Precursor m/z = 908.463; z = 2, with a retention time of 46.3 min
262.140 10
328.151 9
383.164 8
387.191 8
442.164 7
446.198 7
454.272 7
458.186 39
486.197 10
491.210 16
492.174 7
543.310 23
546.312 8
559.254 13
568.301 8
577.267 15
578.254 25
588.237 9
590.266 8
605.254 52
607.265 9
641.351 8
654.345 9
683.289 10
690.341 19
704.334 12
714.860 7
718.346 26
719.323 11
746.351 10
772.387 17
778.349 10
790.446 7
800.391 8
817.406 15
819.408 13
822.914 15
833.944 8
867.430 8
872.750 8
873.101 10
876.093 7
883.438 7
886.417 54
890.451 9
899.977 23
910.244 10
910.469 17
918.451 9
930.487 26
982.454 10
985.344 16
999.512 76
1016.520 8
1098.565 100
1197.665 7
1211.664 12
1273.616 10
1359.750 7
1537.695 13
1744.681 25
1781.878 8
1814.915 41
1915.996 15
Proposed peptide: NIDDFIVLNNDPAIDK
ID confidence: near certain
Other contenders: n/a
Chemical formula: C80H126N20O28
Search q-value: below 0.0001
Organism: Flavobacterium johnsoniae
Precursor neutral mass: 1814.911 Da
Residues the ladder does not order: N1-D4, N10-D11, P12-I14, D15-K16
Peak annotations: y2 = 262.140 | b4 = 458.186 | IDDF internal = 491.210 | y5 = 543.310 | b5-NH3 = 588.237 | b5 = 605.254 | a6 = 690.341 | b6 = 718.346 | y7 = 772.387 | b7-NH3 = 800.391 | b7 = 817.406 | y8 = 886.417 | b8 = 930.487 | y9 = 999.512 | y10 = 1098.565 | y11 = 1211.664 | b11 = 1273.616

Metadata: The material is from Flavobacterium johnsoniae. The proteins underwent trypsin digestion. Instrument = timsTOF Pro.